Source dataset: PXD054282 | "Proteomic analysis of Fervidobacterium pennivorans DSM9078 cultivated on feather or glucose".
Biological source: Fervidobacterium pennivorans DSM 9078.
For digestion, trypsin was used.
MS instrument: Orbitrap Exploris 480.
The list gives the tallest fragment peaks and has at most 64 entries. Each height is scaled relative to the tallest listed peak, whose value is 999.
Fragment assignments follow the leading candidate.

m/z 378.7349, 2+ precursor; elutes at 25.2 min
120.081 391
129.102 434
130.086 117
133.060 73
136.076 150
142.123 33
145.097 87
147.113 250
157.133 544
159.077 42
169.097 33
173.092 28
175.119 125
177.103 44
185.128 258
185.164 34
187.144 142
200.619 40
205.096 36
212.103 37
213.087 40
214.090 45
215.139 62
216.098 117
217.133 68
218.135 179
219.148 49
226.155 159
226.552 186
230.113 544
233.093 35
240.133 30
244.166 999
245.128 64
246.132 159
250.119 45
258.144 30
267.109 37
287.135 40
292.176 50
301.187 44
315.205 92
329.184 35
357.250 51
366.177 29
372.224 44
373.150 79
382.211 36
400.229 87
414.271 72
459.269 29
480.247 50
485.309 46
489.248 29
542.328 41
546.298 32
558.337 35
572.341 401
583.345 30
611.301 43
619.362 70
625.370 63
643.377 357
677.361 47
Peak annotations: 147.113 y1; 244.166 y2; 357.250 y3; 414.271 y4; 485.309 y5; 572.341 y6; 643.377 y7; 185.128 b2; 129.102 y1-H2O; 130.086 y1-NH3; 226.155 y2-H2O; 625.370 y7-H2O; 382.211 b5-H2O; 157.133 a2; 159.077 internal AS; 212.103 internal ASA-H2O; 216.098 internal SAG; 230.113 internal ASA; 287.135 internal ASAG; 329.184 internal SAGL
Candidate: LASAGLPK
Estimated confidence: 0.99
Molecular formula: C34H61N9O10 | Theoretical neutral mass: 755.4541 Da | Intensity explained: 60% | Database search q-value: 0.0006 | Protein's organism: Fervidobacterium pennivorans | Measured neutral mass: 755.455 Da | Order taken from the database: none